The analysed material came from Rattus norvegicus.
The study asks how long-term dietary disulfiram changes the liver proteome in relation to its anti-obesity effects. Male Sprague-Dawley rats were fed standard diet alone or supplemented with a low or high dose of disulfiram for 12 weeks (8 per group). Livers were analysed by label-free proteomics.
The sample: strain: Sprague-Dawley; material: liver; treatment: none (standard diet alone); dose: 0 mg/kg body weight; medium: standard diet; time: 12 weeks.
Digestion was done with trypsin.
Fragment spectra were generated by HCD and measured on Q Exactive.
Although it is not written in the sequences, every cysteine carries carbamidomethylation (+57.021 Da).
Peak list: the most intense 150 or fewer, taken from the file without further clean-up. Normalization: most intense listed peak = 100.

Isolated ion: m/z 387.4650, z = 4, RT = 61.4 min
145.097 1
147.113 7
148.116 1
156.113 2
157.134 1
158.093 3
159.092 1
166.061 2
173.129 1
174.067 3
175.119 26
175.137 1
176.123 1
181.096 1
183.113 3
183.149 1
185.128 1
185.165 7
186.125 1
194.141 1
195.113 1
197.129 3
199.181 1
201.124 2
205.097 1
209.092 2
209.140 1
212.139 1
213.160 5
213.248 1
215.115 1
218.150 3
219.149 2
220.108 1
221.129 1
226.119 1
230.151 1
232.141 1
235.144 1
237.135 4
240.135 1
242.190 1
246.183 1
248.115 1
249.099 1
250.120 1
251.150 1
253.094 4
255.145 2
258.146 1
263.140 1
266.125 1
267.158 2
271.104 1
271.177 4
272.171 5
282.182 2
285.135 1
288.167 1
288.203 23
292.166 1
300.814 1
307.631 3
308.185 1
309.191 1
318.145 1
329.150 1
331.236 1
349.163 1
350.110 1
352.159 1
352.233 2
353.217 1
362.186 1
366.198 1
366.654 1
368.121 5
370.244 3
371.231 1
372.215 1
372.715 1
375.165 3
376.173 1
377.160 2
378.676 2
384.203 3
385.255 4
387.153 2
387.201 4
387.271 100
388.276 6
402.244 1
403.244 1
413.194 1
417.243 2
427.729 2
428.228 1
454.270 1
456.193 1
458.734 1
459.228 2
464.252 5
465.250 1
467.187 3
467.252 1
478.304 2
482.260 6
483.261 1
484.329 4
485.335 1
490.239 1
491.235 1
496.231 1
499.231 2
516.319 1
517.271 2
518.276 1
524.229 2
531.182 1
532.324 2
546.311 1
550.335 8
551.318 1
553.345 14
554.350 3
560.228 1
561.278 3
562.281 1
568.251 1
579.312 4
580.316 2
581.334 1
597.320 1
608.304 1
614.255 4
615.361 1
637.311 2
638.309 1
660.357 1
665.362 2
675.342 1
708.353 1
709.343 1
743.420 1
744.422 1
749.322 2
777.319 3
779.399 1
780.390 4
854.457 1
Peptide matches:
* (pyro)-ELKEPPQGAHFLAK | likely
Peak identities:
mz,ion
147.113,y1
218.150,y2
331.236,y3
478.304,y4
615.361,y5
308.185,y5(2+)
743.420,y7
372.215,y7(2+)
353.217,b3
482.260,b4
579.312,b5
201.124,y2-NH3
854.457,y8-NH3
427.729,y8-NH3(2+)
464.252,b4-H2O
197.129,a2
551.318,a5
148.116,y1 isotope
372.715,y7(2+) isotope
428.228,y8-NH3(2+) isotope
483.261,b4 isotope
580.316,b5 isotope
744.422,y7 isotope